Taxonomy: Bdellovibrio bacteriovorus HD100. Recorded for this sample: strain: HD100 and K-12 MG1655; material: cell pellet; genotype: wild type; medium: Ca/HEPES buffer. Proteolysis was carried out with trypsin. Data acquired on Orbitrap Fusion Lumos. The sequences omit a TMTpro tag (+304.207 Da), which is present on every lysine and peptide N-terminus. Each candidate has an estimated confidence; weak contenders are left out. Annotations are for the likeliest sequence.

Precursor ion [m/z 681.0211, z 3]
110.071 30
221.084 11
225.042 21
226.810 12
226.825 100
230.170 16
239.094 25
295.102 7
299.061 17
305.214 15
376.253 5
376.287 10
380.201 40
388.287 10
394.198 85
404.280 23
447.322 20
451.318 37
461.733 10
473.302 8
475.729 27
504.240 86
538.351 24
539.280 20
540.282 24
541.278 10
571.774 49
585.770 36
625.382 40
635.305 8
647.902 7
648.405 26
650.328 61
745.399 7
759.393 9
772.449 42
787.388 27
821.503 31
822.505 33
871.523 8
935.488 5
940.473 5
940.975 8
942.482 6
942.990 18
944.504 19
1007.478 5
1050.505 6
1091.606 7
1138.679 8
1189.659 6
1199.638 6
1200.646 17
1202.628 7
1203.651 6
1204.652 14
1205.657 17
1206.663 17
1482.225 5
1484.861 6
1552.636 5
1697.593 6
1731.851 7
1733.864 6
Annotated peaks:
* 451.318 = y1
* 538.351 = y2
* 625.382 = y3
* 772.449 = y4
* 871.523 = y5
* 1091.606 = y7
* 650.328 = b3
* 787.388 = b4
* 394.198 = b4++
* 475.729 = b5++
* 1007.478 = b6
* 504.240 = b6++
* 585.770 = b7++
* 635.305 = b8++
* 759.393 = a4
* 110.071 = imm H
* 305.214 = tag ion
Sequences that fit:
- TEDHYGYVFSSK | 99%
Mods: only the fixed ones; Elemental formula: C81[13C]14H139N17[15N]4O28; Intensity explained: 42%; Backbone bonds with an ion: 9 of 11; Protein match: Tryptophan halogenase (prnA, Q6MN71); Stretches of unproven order: T1-D3